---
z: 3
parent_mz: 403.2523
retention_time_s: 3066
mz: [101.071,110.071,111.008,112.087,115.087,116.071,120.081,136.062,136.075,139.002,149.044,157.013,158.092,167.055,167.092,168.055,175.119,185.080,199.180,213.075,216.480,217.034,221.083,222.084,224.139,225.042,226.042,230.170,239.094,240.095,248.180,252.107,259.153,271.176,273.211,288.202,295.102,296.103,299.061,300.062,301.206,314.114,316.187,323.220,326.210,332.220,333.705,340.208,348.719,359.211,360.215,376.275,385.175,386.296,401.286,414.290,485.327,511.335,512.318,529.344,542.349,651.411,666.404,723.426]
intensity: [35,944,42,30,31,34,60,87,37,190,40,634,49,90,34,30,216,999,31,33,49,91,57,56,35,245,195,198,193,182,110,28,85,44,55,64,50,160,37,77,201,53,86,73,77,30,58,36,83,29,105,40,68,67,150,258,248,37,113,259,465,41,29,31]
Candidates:
- [TMT6plex]-ALAGHQLIR, almost certain, 99%
Monoisotopic mass: 1206.7400 Da
Explained intensity: 43%
Backbone bonds with an ion: 8 of 8
Species: Homo sapiens
Measured neutral mass: 1206.735 Da
Specificity: one end was not made by the enzyme
Stretches of unproven order: none
Peak assignments: 110.071 H immonium, 542.349 b4, 529.344 y4, 414.290 b2, 485.327 b3, 175.119 y1, 301.206 b1, 230.170 intact tag, 401.286 y3, 512.318 y4-NH3, 386.296 a2, 288.202 y2, 333.705 y5++, 273.211 a1, 158.092 y1-NH3, 271.176 y2-NH3, 511.335 y4-H2O, 340.208 b5++, 101.071 Q immonium, 723.426 y6, 112.087 R-NH3 immonium, 666.404 y5

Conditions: The specimen is from Homo sapiens. Recorded for this sample: strain: IPC-298; material: melanoma cells. The digesting enzyme was trypsin. MS instrument: Orbitrap Exploris 480 | fragmentation: HCD.